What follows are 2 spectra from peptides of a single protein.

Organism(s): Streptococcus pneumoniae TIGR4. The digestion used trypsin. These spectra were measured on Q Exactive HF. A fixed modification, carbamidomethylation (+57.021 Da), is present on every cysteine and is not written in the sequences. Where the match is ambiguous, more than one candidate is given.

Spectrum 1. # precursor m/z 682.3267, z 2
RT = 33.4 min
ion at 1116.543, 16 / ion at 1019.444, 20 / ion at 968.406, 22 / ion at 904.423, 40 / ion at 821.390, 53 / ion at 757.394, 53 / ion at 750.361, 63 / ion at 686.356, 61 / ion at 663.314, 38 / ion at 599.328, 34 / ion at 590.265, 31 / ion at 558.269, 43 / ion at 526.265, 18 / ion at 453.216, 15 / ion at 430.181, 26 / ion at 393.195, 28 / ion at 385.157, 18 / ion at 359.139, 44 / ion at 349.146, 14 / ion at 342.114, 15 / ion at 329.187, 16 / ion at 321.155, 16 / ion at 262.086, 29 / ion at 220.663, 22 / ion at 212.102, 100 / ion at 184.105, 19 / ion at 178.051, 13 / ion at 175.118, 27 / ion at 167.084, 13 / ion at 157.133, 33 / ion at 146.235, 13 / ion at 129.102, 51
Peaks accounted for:
* 175.118 = y1 +R
* 393.195 = y3 +AM(ox)
* 663.314 = y6 +GNV
* 750.361 = y7 +S
* 821.390 = y8 +A
* 590.265 = y11++ +PNM(ox)
* 599.328 = y6-CH4SO
* 686.356 = y7-CH4SO
* 757.394 = y8-CH4SO
* 904.423 = y9-CH4SO
* 558.269 = y11-CH4SO++
* 157.133 = a2
* 359.139 = PNM(ox) internal
Proposed peptide: ALPNM(ox)ASGNVAM(ox)R, probability 99%

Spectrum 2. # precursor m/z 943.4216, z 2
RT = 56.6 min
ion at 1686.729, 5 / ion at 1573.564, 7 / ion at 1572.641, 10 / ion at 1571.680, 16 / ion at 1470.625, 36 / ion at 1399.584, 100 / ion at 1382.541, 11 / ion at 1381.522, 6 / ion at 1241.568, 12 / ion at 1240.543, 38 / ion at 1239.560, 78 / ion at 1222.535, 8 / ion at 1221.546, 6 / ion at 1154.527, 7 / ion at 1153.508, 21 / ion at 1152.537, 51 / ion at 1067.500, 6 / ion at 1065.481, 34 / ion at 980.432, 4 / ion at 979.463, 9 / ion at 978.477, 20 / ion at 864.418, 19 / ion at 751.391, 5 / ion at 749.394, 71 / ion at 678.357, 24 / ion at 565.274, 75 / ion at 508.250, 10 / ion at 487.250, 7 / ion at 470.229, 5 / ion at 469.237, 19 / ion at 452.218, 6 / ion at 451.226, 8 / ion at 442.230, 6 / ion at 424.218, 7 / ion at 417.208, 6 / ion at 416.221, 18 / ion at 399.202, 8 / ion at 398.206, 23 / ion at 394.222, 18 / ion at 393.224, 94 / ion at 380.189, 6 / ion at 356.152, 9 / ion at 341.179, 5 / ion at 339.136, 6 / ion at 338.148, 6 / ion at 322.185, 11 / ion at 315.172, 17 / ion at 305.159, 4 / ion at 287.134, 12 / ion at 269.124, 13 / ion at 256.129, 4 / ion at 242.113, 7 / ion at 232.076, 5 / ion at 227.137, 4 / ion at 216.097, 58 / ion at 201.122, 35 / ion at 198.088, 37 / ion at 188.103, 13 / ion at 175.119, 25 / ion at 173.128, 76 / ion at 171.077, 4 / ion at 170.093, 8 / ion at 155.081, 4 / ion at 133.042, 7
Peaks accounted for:
* 175.119 = y1 +R
* 322.185 = y2 +F
* 393.224 = y3 +A
* 508.250 = y4 +D
* 565.274 = y5 +G
* 678.357 = y6 +I
* 749.394 = y7 +A
* 864.418 = y8 +D
* 978.477 = y9 +N
* 1065.481 = y10 +S
* 1152.537 = y11 +S
* 1239.560 = y12 +S
* 1399.584 = y13 +C
* 1470.625 = y14 +A
* 1571.680 = y15 +T
* 201.122 = b2 +SI
* 315.172 = b3 +N
* 416.221 = b4 +T
* 487.250 = b5 +A
* 305.159 = y2-NH3
* 1221.546 = y12-H2O
* 1222.535 = y12-NH3
* 1382.541 = y13-NH3
* 398.206 = b4-H2O
* 469.237 = b5-H2O
* 470.229 = b5-NH3
* 173.128 = a2
* 188.103 = NT-CO internal
* 198.088 = NT-H2O internal
* 216.097 = NT internal
* 232.076 = AC internal
* 269.124 = NTA-H2O internal
* 287.134 = NTA internal
* 133.042 = Imm-C(cam)
Proposed peptide: SINTACSSSNDAIGDAFR, probability 99%

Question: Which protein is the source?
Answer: 3-oxoacyl-[acyl-carrier-protein] synthase 2 (fabF, A0A0H2UNK4).

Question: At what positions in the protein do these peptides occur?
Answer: ALPNMASGNVAMR (138-150), SINTACSSSNDAIGDAFR (159-176).

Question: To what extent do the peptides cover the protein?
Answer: Of 411 residues, they cover 31 (8%).